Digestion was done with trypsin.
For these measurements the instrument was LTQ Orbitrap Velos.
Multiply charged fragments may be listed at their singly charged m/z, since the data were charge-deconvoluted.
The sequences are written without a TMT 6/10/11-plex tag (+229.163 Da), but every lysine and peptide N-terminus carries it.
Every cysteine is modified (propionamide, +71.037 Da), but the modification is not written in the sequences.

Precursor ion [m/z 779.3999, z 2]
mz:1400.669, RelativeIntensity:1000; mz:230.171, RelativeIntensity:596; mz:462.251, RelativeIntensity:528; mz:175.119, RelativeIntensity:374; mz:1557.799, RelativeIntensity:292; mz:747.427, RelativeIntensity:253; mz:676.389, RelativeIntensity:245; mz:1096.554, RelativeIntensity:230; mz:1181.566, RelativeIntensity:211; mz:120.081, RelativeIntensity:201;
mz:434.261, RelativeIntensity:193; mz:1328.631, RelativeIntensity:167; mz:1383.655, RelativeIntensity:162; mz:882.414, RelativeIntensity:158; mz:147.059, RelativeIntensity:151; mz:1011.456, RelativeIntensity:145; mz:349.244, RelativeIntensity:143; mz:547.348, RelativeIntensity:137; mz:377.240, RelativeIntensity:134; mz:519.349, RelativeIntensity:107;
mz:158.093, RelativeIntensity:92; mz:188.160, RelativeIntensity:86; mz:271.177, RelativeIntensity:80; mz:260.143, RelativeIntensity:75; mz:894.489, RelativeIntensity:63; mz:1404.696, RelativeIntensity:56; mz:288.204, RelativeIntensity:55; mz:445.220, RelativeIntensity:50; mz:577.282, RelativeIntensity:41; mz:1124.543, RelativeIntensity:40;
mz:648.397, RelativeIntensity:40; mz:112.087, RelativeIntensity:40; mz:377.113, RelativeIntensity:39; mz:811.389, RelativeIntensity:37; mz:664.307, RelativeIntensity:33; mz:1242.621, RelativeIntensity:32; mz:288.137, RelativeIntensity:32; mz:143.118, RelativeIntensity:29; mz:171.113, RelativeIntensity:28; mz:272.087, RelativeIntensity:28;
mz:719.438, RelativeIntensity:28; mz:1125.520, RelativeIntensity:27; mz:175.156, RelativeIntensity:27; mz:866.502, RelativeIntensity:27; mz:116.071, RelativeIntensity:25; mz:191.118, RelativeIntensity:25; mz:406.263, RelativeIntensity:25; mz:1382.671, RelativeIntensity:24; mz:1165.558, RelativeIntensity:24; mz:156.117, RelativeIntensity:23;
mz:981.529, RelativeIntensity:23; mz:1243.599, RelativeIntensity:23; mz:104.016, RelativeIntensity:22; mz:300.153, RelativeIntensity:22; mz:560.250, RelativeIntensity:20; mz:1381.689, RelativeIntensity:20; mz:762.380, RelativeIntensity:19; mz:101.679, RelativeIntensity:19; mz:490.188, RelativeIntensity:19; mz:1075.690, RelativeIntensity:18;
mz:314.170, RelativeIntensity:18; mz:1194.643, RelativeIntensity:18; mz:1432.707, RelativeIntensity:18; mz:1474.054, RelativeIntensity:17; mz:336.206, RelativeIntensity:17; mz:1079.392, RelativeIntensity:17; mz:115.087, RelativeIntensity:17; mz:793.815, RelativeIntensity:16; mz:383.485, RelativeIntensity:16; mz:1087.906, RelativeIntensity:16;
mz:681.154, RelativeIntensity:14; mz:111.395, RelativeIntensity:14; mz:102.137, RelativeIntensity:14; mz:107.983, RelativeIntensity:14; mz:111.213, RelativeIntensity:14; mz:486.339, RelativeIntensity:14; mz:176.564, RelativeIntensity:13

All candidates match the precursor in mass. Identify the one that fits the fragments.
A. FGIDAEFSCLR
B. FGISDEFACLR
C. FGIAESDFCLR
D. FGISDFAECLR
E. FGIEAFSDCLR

E - FGIEAFSDCLR. b and y ions with a match: 11 for A, 11 for B, 13 for C, 11 for D and 17 for E.

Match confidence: 99%
Peak assignments: {"imm(R-NH3)": 112.087, "imm(F)": 120.081, "int. GI-CO": 143.118, "y1-NH3+": 158.093, "int. GI": 171.113, "y1+": 175.119, "cleaved tag": 230.171, "int. CL-CO": 260.143, "y2-NH3+": 271.177, "int. CL": 288.137, "y2+": 288.204, "int. IEA": 314.170, "a1+": 349.244, "int. SDC": 377.113, "b1+": 377.240, "a2+": 406.263, "b2+": 434.261, "y3-NH3+": 445.220, "y3+": 462.251, "a3+": 519.349, "b3+": 547.348, "y4-NH3+": 560.250, "y4+": 577.282, "a4+": 648.397, "y5+": 664.307, "b4+": 676.389, "b5+": 747.427, "a6+": 866.502, "y7+": 882.414, "b6+": 894.489, "b7+": 981.529, "y8+": 1011.456, "b8+": 1096.554, "y9+": 1124.543, "y10+": 1181.566, "p+": 1557.799}